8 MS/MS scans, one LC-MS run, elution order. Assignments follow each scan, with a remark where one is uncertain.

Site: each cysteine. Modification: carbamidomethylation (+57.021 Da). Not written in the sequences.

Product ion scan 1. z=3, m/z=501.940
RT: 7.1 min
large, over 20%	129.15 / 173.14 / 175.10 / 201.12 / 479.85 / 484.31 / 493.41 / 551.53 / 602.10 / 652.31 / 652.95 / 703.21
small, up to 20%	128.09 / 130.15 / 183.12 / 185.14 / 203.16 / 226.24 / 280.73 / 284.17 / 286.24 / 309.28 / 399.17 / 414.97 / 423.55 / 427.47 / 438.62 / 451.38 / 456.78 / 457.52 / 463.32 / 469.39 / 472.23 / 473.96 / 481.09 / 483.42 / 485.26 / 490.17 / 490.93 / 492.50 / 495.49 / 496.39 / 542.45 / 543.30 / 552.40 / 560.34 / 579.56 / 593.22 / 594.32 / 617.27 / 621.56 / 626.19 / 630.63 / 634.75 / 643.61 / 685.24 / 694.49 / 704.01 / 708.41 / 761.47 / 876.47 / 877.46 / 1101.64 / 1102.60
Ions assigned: 463.32 -> y4, 560.34 -> y5, 280.73 -> y5^2+, 617.27 -> y6, 309.28 -> y6^2+, 761.47 -> y8, 876.47 -> y9, 438.62 -> y9^2+, 1101.64 -> y11, 551.53 -> y11^2+, 602.10 -> y12^2+, 652.31 -> y13^2+, 703.21 -> y14^2+, 201.12 -> b2, 129.15 -> y1-H2O, 183.12 -> b2-H2O, 284.17 -> b3-H2O, 173.14 -> a2, 472.23 -> a5, 542.45 -> y11-H2O^2+ or y5-H2O
Top candidate: VTTTPKN(deam)GSGPSKTK, probability 0.98
Residues whose order the peaks leave open: P5-K6, G8-S9, S12-K15

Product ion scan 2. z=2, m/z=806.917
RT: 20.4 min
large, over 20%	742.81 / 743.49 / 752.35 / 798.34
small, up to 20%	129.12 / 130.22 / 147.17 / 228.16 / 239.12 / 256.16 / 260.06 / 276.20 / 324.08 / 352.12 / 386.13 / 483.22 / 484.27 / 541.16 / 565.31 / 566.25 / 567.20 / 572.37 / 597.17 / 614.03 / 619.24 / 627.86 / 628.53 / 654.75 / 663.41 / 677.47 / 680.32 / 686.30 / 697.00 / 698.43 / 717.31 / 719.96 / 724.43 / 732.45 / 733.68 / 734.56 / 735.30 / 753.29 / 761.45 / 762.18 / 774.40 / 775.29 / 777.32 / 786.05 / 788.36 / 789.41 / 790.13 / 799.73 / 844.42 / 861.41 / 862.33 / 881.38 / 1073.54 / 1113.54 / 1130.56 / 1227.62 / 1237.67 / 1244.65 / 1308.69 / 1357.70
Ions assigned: 147.17 -> y1, 260.06 -> y2, 572.37 -> y5, 732.45 -> y6, 861.41 -> y7, 1073.54 -> y9, 1130.56 -> y10, 566.25 -> y10^2+, 1244.65 -> y11, 1357.70 -> y12, 256.16 -> b2, 483.22 -> b4, 752.35 -> b7, 881.38 -> b8, 627.86 -> b11^2+, 733.68 -> b13^2+, 129.12 -> y1-H2O, 844.42 -> y7-NH3, 1113.54 -> y10-NH3, 1227.62 -> y11-NH3, 239.12 -> b2-NH3, 352.12 -> b3-NH3, 619.24 -> b6-H2O, 735.30 -> b7-NH3, 228.16 -> a2, 798.34 -> parent-H2O^2+, 753.29 -> b7 M+1, 862.33 -> y7 M+1
Top candidate: (fo)-ARINGPDECGRVIK, probability 0.85
Residues whose order the peaks leave open: A1-R2, P6-D7, G10-R11

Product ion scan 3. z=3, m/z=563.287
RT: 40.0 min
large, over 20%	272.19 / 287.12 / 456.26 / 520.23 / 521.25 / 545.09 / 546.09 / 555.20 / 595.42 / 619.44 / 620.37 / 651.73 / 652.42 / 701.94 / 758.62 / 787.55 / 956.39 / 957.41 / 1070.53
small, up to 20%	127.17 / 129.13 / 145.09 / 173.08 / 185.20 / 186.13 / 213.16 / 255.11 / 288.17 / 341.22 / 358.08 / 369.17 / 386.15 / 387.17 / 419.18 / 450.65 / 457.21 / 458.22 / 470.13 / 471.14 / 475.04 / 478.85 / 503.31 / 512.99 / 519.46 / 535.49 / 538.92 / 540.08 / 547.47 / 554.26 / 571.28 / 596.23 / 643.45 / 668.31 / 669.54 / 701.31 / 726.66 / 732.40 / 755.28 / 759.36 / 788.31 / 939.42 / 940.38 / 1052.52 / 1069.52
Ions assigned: 272.19 -> y2, 419.18 -> y3, 520.23 -> y4, 619.44 -> y5, 732.40 -> y6, 595.42 -> y10^2+, 651.73 -> y11^2+, 701.31 -> y12^2+, 758.62 -> y13^2+, 173.08 -> b2, 287.12 -> b3, 386.15 -> b4, 956.39 -> b9, 478.85 -> b9^2+, 1069.52 -> b10, 535.49 -> b10^2+, 369.17 -> b4-NH3, 145.09 -> a2, 521.25 -> y4 M+1, 957.41 -> b9 M+1
Top candidate: N(deam)GNVLREGDLVTM(ox)PR, probability 0.95
Residues whose order the peaks leave open: N1-G2, R6-D9, P14-R15

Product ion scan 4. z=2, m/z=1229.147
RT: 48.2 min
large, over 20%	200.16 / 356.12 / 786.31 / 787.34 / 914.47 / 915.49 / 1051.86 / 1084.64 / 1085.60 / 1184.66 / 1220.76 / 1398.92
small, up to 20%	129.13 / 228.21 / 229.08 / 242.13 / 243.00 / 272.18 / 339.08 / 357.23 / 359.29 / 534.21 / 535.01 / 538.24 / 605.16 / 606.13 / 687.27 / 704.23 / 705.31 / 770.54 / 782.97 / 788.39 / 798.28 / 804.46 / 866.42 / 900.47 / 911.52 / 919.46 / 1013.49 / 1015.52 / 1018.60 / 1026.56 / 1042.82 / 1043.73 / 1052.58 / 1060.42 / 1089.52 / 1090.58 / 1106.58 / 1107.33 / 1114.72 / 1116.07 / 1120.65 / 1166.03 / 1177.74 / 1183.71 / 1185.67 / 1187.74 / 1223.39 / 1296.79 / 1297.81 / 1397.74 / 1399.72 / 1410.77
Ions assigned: 272.18 -> y2, 359.29 -> y3, 786.31 -> y7, 914.47 -> y8, 1013.49 -> y9, 1084.64 -> y10, 1183.71 -> y11, 1296.79 -> y12, 1397.74 -> y13, 357.23 -> b3, 1060.42 -> b10, 339.08 -> b3-H2O
Top candidate: N(deam)LQPGSEYAVTLVAVKGNQQSPR, probability 0.35; or NLQ(deam)PGSEYAVTLVAVKGNQQSPR, probability 0.10; or NLQPGSEYAVTLVAVKGNQQ(deam)SPR, probability 0.05
Localization is not certain.

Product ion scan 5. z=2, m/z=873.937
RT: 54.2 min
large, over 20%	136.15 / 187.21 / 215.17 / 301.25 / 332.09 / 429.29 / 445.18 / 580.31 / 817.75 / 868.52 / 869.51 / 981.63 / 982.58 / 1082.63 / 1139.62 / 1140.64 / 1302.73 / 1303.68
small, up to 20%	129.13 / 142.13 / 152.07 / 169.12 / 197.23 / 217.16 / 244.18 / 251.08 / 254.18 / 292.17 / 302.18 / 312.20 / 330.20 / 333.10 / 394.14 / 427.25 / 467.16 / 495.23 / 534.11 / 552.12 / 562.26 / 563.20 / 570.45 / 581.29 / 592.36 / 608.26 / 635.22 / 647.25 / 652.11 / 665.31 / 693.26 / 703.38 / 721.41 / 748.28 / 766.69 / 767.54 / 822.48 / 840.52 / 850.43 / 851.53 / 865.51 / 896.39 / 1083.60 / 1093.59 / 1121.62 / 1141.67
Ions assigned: 244.18 -> y2, 301.25 -> y3, 429.29 -> y4, 592.36 -> y5, 721.41 -> y6, 868.52 -> y7, 981.63 -> y8, 1082.63 -> y9, 1139.62 -> y10, 570.45 -> y10^2+, 1302.73 -> y11, 652.11 -> y11^2+, 215.17 -> b2, 330.20 -> b3, 445.18 -> b4, 608.26 -> b5, 665.31 -> b6, 129.13 -> y1-H2O, 703.38 -> y6-H2O, 850.43 -> y7-H2O, 1121.62 -> y10-H2O, 197.23 -> b2-H2O, 312.20 -> b3-H2O, 427.25 -> b4-H2O, 647.25 -> b6-H2O, 748.28 -> b7-H2O, 187.21 -> a2, 580.31 -> a5, 136.15 -> immonium Y, 869.51 -> y7 M+1, 982.58 -> y8 M+1, 1083.60 -> y9 M+1, 1140.64 -> y10 M+1
Top candidate: LTDDYGTIFT(fo)YKGPK, probability 0.90
Residues whose order the peaks leave open: L1-T2, P14-K15

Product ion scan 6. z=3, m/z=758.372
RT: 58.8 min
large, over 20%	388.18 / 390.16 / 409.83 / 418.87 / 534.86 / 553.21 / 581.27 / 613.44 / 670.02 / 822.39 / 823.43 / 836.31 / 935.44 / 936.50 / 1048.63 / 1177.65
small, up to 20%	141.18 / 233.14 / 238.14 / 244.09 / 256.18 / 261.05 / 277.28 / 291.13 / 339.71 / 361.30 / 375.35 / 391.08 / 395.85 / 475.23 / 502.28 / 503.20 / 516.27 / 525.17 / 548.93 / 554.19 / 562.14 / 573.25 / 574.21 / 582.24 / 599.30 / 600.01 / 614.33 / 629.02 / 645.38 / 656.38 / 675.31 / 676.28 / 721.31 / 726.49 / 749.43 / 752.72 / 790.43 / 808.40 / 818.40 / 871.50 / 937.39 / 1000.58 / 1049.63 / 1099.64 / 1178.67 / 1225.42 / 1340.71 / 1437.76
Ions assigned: -
Top candidate: no peptide assigned

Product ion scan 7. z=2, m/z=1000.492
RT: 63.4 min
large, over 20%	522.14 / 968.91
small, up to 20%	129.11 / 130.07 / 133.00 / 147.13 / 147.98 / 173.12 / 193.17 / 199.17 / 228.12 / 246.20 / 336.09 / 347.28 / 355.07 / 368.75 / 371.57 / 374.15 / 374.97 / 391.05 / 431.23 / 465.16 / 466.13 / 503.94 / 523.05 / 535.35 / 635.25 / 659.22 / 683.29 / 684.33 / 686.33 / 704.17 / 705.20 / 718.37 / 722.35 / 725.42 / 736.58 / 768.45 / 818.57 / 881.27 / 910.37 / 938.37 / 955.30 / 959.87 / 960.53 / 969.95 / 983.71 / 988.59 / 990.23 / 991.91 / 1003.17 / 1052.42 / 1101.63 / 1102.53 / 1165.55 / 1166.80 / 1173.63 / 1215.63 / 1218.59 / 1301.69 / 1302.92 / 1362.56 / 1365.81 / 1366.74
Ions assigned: 147.13 -> y1, 246.20 -> y2, 347.28 -> y3, 725.42 -> y7, 1165.55 -> y11, 1365.81 -> y13, 768.45 -> y15^2+, 336.09 -> b2, 465.16 -> b3, 522.14 -> b4, 635.25 -> b5, 722.35 -> b6, 1218.59 -> b10, 1362.56 -> b12, 129.11 -> y1-H2O, 130.07 -> y1-NH3, 228.12 -> y2-H2O, 466.13 -> b3 M+1, 523.05 -> b4 M+1
Top candidate: (fo)-FCEGLSILNRGSSGM(ox)TVK, probability 0.90
Residues whose order the peaks leave open: F1-C2, L8-R10, S13-M15

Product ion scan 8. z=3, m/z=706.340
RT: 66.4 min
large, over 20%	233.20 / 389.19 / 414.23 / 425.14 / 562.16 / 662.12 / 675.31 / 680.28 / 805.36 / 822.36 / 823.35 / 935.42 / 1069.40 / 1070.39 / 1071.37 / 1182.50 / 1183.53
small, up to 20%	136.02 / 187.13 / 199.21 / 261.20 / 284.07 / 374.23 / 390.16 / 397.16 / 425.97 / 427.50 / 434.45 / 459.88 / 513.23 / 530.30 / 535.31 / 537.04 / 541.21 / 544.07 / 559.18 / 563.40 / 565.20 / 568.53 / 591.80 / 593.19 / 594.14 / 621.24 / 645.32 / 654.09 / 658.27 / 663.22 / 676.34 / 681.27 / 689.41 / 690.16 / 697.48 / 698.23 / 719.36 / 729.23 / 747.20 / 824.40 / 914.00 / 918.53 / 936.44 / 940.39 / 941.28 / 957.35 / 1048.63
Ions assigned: 562.16 -> y5, 675.31 -> y6, 822.36 -> y7, 935.42 -> y8, 1048.63 -> y9, 719.36 -> y12^2+, 425.14 -> b4, 593.19 -> b6, 680.28 -> b7, 389.19 -> b8^2+, 940.39 -> b9, 1069.40 -> b10, 535.31 -> b10^2+, 1182.50 -> b11, 591.80 -> b11^2+, 914.00 -> b16^2+, 957.35 -> b17^2+, 658.27 -> y6-NH3, 805.36 -> y7-NH3, 397.16 -> a4, 565.20 -> a6, 136.02 -> immonium Y, 676.34 -> y6 M+1, 681.27 -> b7 M+1, 823.35 -> y7 M+1, 936.44 -> y8 M+1, 1070.39 -> b10 M+1, 1183.53 -> b11 M+1
Top candidate: (fo)-DSGHPASPYEIIFLRDSQG, probability 0.25; or DSGHPAS(fo)PYEIIFLRDSQG, probability 0.25; or DS(fo)GHPASPYEIIFLRDSQG, probability 0.15
Localization is not certain.

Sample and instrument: This one is from Sus scrofa domesticus. Extracellular vesicles isolated by differential ultracentrifugation and 0.22 µm filtration; lysed in 8 M urea, trypsin digested; nano-LC C18 75 min gradient on UltiMate 3000 coupled to Orbitrap Fusion Lumos, positive mode, data-dependent acquisition. Sample conditions: strain: Duroc; material: seminal plasma extracellular vesicles; method: nano-LC C18, Orbitrap Fusion Lumos, positive mode, data-dependent acquisition. Digest: trypsin. Spectra were acquired by HCD fragmentation. Fragments were measured at unit resolution, so match them within 0.5 m/z.